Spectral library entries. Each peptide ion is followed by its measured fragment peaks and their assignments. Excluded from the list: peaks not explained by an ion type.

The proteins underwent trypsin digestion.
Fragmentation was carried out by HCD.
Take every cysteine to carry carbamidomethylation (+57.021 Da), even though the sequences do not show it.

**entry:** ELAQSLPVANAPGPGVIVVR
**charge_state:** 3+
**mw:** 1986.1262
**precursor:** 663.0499
169.133 : 3 = PV-CO internal
175.119 : 6 = y_1
186.087 : 6 = AN internal
197.128 : 5 = PV internal
200.103 : 8 = AQ internal
215.139 : 7 = a_2
243.134 : 4 = b_2
268.165 : 6 = PVA internal
313.187 : 3 = LAQ internal
370.245 : 15 = y_7²⁺
373.256 : 3 = y_3
382.208 : 12 = PVAN internal
408.224 : 4 = PGPGV internal
424.219 : 3 = b_4-H2O
447.282 : 25 = y_9²⁺
453.245 : 12 = PVANA internal
486.340 : 8 = y_4
511.251 : 4 = b_5-H2O
616.356 : 8 = y_13-NH3²⁺
624.335 : 6 = b_6-H2O
642.345 : 10 = b_6
642.429 : 6 = y_6
739.482 : 17 = y_7
796.503 : 24 = y_8
838.466 : 3 = b_8
893.556 : 100 = y_9
909.503 : 3 = b_9
964.593 : 4 = y_10
1078.635 : 4 = y_11
1149.672 : 3 = y_12
Conf.: secure

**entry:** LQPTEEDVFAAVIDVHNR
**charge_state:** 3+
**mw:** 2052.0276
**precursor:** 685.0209
171.113 : 12 = AV internal
175.119 : 7 = y_1
181.097 : 5 = PT-H2O internal
199.108 : 14 = PT internal
214.155 : 7 = a_2
225.123 : 34 = b_2-NH3
231.097 : 5 = TE internal
242.150 : 72 = b_2
263.148 : 5 = y_4²⁺
289.162 : 12 = y_2
310.140 : 13 = PTE-H2O internal
328.150 : 11 = PTE internal
377.204 : 10 = y_6²⁺
426.221 : 25 = y_3
457.193 : 24 = PTEE internal
525.289 : 43 = y_4
572.220 : 57 = PTEED internal
604.636 : 16 = y_16³⁺
640.316 : 64 = y_5
671.288 : 34 = PTEEDV internal
742.878 : 5 = y_13²⁺
753.400 : 83 = y_6
807.400 : 8 = y_14²⁺
852.468 : 62 = y_7
857.923 : 7 = y_15²⁺
858.424 : 9 = y_15²⁺+i
906.450 : 56 = y_16²⁺
923.505 : 78 = y_8
994.542 : 84 = y_9
1059.498 : 11 = b_9
1141.610 : 100 = y_10
1240.678 : 23 = y_11
1355.704 : 18 = y_12
1484.745 : 11 = y_13
1613.789 : 10 = y_14
Conf.: probable

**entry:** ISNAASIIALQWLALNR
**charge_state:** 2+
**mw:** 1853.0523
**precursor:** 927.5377
175.118 : 11 = y_1
273.119 : 9 = SNA internal
289.161 : 9 = y_2
315.166 : 8 = b_3
344.156 : 14 = SNAA internal
386.203 : 9 = b_4
402.245 : 10 = y_3
457.240 : 10 = b_5
473.283 : 22 = y_4
526.261 : 14 = b_6-H2O
586.366 : 10 = y_5
639.345 : 12 = b_7-H2O
657.356 : 7 = b_7
772.445 : 25 = y_6
900.504 : 31 = y_7
1013.587 : 37 = y_8
1084.625 : 77 = y_9
1197.708 : 100 = y_10
1310.792 : 28 = y_11
1397.824 : 61 = y_12
1468.860 : 24 = y_13
Conf.: secure